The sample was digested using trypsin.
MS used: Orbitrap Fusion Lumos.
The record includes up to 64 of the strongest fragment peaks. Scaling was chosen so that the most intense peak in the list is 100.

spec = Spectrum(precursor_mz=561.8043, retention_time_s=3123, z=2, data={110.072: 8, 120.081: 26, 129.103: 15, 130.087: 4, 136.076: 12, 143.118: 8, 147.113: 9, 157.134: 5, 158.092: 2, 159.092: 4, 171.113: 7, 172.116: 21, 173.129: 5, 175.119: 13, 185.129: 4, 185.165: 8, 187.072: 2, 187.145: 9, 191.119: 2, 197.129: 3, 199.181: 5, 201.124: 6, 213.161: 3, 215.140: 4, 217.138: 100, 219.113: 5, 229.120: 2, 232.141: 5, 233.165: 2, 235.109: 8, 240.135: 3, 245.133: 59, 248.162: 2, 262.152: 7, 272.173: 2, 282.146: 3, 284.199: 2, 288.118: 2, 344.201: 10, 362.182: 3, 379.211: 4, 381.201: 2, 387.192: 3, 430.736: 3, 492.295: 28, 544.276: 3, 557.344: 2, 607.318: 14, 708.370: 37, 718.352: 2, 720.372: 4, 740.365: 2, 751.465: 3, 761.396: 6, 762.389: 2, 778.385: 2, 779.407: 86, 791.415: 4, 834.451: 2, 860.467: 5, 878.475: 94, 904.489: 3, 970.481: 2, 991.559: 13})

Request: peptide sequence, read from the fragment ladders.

The precursor, m/z 561.8043 with charge state 2+, has neutral mass 1121.594 Da.

Take water plus a proton (19.018) as the start and read the y series from the C-terminus:
y1 175.119: +156.101 = R
y2 232.141: +57.022 = G
y3 379.211: +147.070 = F
y4 492.295: +113.084 = L/I
y5 607.318: +115.023 = possibly D
y6 708.370: +101.052 = T
y7 779.407: +71.037 = A
y8 878.475: +99.068 = V
y9 991.559: +113.084 = L/I
Step from the last y ion to MH+: 131.04 = M

b ladder, starting at 1.007 for a proton, read from the N-terminus:
b2 245.133: +244.126 = a gap consistent with F + P, or L/I + M
b3 344.201: +99.068 = V

What the steps support is MLVAT<gap 115.023>LFGR; they leave the rest open. Any L could be I.

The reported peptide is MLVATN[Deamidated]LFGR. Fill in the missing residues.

N[Deamidated] weighs 115.027, for the gap of 115.023.
Whole peptide: calculated 1121.590 Da, measured 1121.594.

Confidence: 0.99
Peak identities: {"F immonium": 120.081, "internal VA-CO": 143.118, "y1-NH3+": 158.092, "internal VA": 171.113, "y1+": 175.119, "internal LV-CO": 185.165, "internal N[Deamidated]L-CO": 201.124, "internal LV": 213.161, "a2+": 217.138, "internal N[Deamidated]L": 229.120, "y2+": 232.141, "b2+": 245.133, "internal LVA": 284.199, "internal ATN[Deamidated]": 288.118, "b3+": 344.201, "y3-NH3+": 362.182, "y3+": 379.211, "y7-H2O++": 381.201, "internal VATN[Deamidated]": 387.192, "y8-H2O++": 430.736, "y4+": 492.295, "y5+": 607.318, "y6+": 708.370, "y7-H2O+": 761.396, "y7+": 779.407, "y8-H2O+": 860.467, "y8+": 878.475, "y9+": 991.559}